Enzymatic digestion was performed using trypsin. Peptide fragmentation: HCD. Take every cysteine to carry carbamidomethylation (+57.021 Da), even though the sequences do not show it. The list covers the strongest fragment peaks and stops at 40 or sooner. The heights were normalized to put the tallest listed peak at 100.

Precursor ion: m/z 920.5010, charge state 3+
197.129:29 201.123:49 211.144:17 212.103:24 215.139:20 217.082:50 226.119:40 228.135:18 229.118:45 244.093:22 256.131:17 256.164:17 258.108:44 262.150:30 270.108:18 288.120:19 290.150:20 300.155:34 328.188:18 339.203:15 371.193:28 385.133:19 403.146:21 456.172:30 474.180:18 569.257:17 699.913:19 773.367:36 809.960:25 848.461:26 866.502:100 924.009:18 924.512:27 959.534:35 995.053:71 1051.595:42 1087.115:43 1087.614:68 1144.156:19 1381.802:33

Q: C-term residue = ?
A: It is arginine (R).

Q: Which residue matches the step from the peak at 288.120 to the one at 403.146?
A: A difference of 115.026 is observed; it matches aspartate (D), residue mass 115.027.

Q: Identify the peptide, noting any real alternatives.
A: {"SEADALAIAADIGYPVVVRPSYVLGGR": "90%"}

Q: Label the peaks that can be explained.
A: 197.13 is int. PV; 201.12 is int. DI-28; 217.08 is b2; 228.14 is int. LGG; 229.12 is int. DI; 256.16 is int. ALA; 258.11 is int. ADA; 270.11 is b3-18; 288.12 is b3; 300.16 is int. DAL; 371.19 is int. ADAL; 385.13 is b4-18; 403.15 is b4; 456.17 is b5-18; 474.18 is b5; 569.26 is b6-18; 699.91 is y13^2; 809.96 is y15^2; 848.46 is y8; 866.50 is y16^2; 924.01 is y17^2; 924.51 is y17^2+i; 959.53 is y18^2; 995.05 is y19^2; 1051.60 is y20^2; 1087.12 is y21^2; 1087.61 is y21^2+i; 1381.80 is y13-17

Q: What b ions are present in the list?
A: b2, b3, b4 and b5.

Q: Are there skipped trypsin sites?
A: No missed sites.

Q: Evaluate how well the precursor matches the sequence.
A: The computed m/z is 920.4957; the error is therefore +5.7 ppm.

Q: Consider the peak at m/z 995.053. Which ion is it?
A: m/z 995.053, ion y19^2, the last 19 residues (AADIGYPVVVRPSYVLGGR), charge 2+.